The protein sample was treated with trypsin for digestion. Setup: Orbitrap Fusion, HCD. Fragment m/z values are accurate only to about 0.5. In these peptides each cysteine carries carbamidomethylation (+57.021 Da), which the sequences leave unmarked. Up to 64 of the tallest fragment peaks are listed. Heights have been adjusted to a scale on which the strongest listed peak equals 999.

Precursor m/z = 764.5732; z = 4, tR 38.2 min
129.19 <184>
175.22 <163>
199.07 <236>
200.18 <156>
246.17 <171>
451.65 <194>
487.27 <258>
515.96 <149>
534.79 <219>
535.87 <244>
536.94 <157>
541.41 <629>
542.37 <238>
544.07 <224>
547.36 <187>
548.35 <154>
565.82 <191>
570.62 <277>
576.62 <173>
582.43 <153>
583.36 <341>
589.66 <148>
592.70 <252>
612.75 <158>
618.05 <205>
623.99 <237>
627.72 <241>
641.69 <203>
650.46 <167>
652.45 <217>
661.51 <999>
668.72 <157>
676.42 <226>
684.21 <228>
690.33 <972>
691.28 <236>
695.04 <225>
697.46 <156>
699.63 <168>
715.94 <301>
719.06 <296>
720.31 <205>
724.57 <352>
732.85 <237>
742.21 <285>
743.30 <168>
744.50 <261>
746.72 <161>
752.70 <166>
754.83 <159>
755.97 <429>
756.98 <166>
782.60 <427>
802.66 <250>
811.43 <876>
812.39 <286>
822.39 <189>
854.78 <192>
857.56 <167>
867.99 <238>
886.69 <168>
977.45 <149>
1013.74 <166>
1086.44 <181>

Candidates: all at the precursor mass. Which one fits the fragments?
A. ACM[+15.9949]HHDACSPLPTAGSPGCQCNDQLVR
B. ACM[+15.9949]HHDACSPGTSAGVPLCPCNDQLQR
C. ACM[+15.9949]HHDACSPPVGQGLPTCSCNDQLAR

Candidate C: ACM[+15.9949]HHDACSPPVGQGLPTCSCNDQLAR. Number of matched b and y ions: 10 for A, 9 for B and 17 for C.

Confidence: firm, 98%
Fragment matches: {"y1": 175.22, "y2": 246.17, "y4": 487.27, "y11^2": 661.51, "y13^2": 746.72, "b9": 1086.44, "b12^2": 690.33, "b13^2": 719.06, "b14^2": 782.60, "b15^2": 811.43, "b15^3": 541.41, "b16^2": 867.99}